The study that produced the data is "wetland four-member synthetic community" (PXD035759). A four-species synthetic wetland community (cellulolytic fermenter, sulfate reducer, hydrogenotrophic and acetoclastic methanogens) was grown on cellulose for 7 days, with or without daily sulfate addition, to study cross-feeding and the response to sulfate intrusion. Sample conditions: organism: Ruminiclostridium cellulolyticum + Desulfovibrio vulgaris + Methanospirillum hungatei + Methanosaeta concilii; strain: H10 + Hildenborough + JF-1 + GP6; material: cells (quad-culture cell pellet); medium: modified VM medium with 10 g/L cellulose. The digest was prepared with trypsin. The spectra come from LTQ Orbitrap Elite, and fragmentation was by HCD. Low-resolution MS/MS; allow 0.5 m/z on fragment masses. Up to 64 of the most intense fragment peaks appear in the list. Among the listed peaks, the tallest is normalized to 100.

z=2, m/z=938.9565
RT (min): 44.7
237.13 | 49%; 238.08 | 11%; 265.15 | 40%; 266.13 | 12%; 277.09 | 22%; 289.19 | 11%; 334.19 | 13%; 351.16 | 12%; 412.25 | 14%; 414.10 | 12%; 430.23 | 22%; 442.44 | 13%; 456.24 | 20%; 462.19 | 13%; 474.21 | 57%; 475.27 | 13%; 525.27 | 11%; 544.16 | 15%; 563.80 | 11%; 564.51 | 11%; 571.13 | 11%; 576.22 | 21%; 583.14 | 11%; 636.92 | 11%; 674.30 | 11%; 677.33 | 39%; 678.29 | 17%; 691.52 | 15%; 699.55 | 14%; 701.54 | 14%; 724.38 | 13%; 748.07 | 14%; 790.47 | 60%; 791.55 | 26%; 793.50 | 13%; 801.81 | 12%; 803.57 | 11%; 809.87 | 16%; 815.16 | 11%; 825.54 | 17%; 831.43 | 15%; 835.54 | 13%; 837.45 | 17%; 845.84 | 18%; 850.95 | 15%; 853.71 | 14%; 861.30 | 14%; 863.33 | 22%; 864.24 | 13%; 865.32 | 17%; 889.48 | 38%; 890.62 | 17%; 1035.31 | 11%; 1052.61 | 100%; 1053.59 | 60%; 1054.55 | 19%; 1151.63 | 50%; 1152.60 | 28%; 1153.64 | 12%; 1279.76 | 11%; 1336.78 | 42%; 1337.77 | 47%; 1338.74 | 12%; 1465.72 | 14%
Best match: TYFEGQVYVLTSAEGGR (0.99)
Backbone bonds with an ion: 11 of 16
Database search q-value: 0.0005
Peptide ends: one end was not made by the enzyme
Ions assigned: {"a2": 237.13, "b2": 265.15, "y3": 289.19, "b3": 412.25, "y6": 576.22, "y7": 677.33, "y7 iso1": 678.29, "y8": 790.47, "y8 iso1": 791.55, "b7": 825.54, "y9": 889.48, "y9 iso1": 890.62, "y10": 1052.61, "y10 iso1": 1053.59, "y11": 1151.63, "y11 iso1": 1152.60, "y12": 1279.76, "y13": 1336.78, "y14": 1465.72}